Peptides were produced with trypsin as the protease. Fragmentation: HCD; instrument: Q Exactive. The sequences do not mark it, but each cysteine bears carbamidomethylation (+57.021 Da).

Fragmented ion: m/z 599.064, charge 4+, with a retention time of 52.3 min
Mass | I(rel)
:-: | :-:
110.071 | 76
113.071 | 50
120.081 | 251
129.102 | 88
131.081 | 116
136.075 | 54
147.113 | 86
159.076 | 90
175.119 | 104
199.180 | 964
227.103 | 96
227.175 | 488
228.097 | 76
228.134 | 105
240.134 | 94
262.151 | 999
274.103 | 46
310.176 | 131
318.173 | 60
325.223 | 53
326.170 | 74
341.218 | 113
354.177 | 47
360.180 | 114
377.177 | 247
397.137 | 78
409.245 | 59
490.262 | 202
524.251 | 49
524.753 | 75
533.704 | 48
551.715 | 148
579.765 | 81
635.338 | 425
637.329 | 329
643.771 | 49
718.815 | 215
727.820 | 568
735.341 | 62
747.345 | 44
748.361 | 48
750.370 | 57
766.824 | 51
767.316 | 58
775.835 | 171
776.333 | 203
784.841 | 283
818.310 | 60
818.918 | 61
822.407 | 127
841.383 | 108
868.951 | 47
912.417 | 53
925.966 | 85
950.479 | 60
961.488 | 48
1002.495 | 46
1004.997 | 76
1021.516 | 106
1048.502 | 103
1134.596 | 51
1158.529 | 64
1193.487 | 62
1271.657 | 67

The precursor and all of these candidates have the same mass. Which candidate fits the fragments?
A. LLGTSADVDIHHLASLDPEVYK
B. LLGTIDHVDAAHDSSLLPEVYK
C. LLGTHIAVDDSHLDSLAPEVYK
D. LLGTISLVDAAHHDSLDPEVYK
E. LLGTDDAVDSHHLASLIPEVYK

Pick A, LLGTSADVDIHHLASLDPEVYK.

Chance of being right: 0.99
Fragment annotation:
* 199.180 = a2
* 227.175 = b2
* 635.338 = y5
* 310.176 = y2
* 1021.516 = y9
* 129.102 = y1-H2O
* 147.113 = y1
* 925.966 = y16++
* 110.071 = imm H
* 1004.997 = y18++
* 326.170 = int. LDP
* 1271.657 = y11
* 818.918 = y14++
* 950.479 = y8
* 318.173 = y5++
* 409.245 = y3
* 750.370 = y6
* 136.075 = imm Y
* 1134.596 = y10
* 961.488 = y17++
* 274.103 = int. SAD